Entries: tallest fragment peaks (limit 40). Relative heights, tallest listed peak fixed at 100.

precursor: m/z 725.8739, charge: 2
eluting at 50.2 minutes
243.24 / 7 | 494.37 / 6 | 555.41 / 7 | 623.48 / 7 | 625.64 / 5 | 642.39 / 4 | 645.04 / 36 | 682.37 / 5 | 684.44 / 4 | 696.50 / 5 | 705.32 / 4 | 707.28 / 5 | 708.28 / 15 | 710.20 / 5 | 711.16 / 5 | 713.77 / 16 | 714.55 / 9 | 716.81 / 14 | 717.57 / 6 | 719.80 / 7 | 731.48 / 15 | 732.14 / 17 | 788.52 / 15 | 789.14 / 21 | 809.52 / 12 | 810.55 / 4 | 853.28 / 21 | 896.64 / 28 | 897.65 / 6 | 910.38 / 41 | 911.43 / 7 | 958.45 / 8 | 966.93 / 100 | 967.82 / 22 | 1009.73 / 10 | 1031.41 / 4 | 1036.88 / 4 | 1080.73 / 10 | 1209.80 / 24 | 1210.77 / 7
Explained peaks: y4 at 494.37, y5 at 623.48, y7 at 809.52, y8 at 896.64, y9 at 1009.73, y10 at 1080.73, y11 at 1209.80, b5 at 555.41, b6 at 642.39, precursor-H2O++ at 716.81, y8 13C at 897.65, y11 13C at 1210.77
ID: LQEALSSVEAFEK (secure)
Modifications: none
Matched intensity: 24%
Backbone bonds with an ion: 7 of 12
Species: Mus musculus
Order not fixed by the main ion series: L1-Q2, S7-V8, A10-K13

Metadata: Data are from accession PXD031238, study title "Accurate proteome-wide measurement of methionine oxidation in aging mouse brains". The sample was taken from Mus musculus. The sample: strain: C57BL/6; material: brain cortex. The peptides result from digestion with trypsin. These are CID spectra acquired on Orbitrap Fusion Lumos. Fragments were measured at unit resolution, so match them within 0.5 m/z.